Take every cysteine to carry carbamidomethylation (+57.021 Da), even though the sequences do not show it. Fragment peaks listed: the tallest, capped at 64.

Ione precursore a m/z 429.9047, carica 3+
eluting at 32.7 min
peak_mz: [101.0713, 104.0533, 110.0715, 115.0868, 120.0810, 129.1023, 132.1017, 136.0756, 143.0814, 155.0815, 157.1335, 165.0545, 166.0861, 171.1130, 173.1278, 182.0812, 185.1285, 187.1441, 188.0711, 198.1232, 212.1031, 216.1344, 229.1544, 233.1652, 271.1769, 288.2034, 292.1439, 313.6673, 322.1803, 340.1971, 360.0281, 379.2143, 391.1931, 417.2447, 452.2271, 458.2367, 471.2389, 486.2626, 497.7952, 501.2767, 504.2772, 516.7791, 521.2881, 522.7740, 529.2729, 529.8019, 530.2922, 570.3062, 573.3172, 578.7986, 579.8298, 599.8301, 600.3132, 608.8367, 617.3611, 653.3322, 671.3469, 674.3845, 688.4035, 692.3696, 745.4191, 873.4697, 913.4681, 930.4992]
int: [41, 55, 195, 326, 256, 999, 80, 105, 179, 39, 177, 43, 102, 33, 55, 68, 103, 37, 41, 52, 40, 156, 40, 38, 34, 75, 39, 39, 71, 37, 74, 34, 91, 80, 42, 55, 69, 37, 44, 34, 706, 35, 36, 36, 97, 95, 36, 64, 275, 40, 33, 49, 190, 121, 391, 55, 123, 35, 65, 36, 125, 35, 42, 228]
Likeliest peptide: KEDARASLERL, 45% or KEDRAASLERL, 40% or AASKGQGALSERL, 5% or KEDARALSERL, 5%
Neutral mass: 1286.692 Da
Ion assignments for the leading candidate: y1 at 132.1017, y2 at 288.2034, y3 at 417.2447, y5 at 617.3611, y6 at 688.4035, b5 at 600.3132, b6 at 671.3469, y2-NH3 at 271.1769, b5-NH3++ at 292.1439, b6-H2O at 653.3322

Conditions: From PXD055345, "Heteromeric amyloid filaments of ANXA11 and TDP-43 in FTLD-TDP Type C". organism=Homo sapiens. Conditions of this sample: material: prefrontal cortex, sarkosyl-insoluble filament extract; clinical group: FTLD-TDP type C; extract: sarkosyl-insoluble, chymotrypsin digest; fraction: 4. The digestion used chymotrypsin. MS instrument: Q Exactive Plus | fragmentation: HCD.